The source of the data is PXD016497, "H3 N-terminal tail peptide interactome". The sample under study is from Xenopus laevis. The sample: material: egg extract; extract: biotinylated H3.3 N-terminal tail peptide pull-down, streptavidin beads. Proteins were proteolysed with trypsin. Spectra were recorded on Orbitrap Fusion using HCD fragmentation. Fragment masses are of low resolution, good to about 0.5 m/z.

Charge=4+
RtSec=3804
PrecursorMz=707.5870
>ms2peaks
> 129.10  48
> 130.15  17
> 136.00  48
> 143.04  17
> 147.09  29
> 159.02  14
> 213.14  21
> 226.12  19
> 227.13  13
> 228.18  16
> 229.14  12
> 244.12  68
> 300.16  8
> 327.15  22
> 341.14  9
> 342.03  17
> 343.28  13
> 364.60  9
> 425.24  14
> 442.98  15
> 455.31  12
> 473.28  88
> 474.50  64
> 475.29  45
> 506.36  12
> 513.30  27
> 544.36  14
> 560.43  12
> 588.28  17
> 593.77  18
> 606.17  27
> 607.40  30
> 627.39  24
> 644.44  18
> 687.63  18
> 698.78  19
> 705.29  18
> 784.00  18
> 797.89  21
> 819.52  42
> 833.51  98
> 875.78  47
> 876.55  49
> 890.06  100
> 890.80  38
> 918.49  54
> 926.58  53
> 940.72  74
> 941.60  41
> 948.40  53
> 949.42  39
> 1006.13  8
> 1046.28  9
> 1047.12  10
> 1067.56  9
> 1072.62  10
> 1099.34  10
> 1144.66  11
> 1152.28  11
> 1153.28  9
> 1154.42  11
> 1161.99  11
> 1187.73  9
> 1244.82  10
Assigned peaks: 544.36 y4, 948.40 y8, 784.00 y13 2+, 1187.73 y22 2+, 705.29 b15 2+, 940.72 b19 2+, 1099.34 b22 2+, 949.42 y8 isotope
ID: EPGVAGGDVCSSDSFNEDIAVFSKQIR 0.60
Neutral mass: 2826.319 Da